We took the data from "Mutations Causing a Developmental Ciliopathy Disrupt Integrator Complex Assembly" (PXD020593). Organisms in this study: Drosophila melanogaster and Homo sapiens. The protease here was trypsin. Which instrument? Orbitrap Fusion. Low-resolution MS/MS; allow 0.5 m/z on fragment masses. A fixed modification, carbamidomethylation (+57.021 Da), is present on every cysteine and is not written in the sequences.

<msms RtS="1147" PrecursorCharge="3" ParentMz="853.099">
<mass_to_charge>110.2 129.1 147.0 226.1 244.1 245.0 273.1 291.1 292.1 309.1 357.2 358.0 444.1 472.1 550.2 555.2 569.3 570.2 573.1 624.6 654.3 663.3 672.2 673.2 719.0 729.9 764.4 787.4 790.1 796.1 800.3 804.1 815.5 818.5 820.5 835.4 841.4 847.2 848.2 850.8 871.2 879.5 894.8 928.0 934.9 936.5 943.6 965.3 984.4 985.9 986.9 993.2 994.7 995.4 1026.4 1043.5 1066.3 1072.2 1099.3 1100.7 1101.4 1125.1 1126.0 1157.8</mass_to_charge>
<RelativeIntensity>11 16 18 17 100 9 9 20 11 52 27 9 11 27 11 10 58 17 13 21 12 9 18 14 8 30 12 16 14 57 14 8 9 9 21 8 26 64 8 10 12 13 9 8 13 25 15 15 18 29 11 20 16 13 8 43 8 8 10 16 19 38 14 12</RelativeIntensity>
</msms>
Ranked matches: {"NGHYTVQALDLHSHSQTVPDLPK": "99%"}
Modifications: none; Molecular formula: C112H173N33O36; Explained intensity: 67%; Species: Drosophila melanogaster; Observed mass: 2556.275 Da
Peaks accounted for: y1 (147.0); y2 (244.1); y3 (357.2); y5 (569.3); y13 2+ (729.9); y17 2+ (943.6); y18 2+ (993.2); y20 2+ (1125.1); y21 3+ (796.1); b3 (309.1); b5 (573.1); b6 (672.2); b7 (800.3); b10 2+ (550.2); b13 2+ (719.0); b16 2+ (894.8); b18 2+ (995.4); b20 2+ (1101.4); b21 2+ (1157.8); y2-H2O (226.1); b3-H2O (291.1); b5-H2O (555.2); b17-H2O 2+ (936.5); a4 (444.1); b4 or y4 (472.1); y14 2+ or b14 2+ (787.4); y16 2+ or y8-H2O (879.5); b9 or y9 (984.4); y19 2+ or b19 2+ (1043.5); prec-H2O 3+ (847.2); y3 13C (358.0); y5 13C (570.2)